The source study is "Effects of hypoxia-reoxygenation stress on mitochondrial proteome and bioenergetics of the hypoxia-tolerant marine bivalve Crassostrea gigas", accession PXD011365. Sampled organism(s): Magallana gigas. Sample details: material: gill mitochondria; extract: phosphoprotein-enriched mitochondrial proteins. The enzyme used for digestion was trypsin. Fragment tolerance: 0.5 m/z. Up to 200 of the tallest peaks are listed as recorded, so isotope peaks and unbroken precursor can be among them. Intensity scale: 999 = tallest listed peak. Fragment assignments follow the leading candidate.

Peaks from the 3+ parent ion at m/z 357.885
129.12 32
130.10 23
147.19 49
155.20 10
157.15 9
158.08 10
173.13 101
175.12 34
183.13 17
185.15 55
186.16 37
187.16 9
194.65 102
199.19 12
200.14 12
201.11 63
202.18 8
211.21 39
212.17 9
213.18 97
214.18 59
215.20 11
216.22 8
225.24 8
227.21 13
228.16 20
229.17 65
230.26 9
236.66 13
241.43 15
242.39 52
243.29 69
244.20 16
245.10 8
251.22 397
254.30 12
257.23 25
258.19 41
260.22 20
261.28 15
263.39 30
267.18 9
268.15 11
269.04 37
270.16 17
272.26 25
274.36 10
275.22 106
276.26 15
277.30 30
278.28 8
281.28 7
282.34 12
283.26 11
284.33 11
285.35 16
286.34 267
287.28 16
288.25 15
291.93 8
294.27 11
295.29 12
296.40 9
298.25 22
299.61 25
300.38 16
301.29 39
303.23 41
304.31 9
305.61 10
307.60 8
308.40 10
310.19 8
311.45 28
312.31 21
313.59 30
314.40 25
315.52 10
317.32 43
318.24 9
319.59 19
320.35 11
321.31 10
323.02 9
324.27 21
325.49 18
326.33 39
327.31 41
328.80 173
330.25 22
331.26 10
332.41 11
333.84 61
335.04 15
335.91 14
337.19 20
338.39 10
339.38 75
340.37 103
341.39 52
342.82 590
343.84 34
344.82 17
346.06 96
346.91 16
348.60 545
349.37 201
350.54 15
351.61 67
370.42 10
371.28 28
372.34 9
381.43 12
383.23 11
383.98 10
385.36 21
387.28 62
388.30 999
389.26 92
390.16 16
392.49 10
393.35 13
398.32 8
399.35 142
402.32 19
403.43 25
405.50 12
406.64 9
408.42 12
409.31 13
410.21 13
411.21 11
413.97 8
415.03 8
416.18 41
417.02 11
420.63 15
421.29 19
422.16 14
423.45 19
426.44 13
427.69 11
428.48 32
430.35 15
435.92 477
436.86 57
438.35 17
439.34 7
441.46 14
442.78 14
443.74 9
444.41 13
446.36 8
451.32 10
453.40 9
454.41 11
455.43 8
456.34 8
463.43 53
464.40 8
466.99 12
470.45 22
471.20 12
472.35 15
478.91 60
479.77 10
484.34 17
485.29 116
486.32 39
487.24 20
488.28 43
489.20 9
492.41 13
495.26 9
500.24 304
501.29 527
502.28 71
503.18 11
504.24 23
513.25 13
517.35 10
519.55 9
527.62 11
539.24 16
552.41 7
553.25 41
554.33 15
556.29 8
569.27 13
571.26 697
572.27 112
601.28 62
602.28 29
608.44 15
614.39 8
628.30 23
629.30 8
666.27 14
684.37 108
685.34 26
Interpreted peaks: 275.22 y2 +QK; 388.30 y3 +L; 194.65 y3(2+); 501.29 y4 +L; 251.22 y4(2+); 500.24 b4; 571.26 b5 +A; 286.34 b5(2+); 684.37 b6 +L; 342.82 b6(2+); 399.35 b7(2+) +L; 389.26 y3 M+1; 502.28 y4 M+1; 685.34 b6 M+1
Likeliest peptide: KIEEALLQK
Confidence in the match: firm, 99%
Modifications: none | Formula: C48H86N12O15 | Calculated mass: 1070.6336 Da | Intensity explained: 44% | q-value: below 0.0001 | Neutral mass: 1070.633 Da | Stretches of unproven order: K1-E4, Q8-K9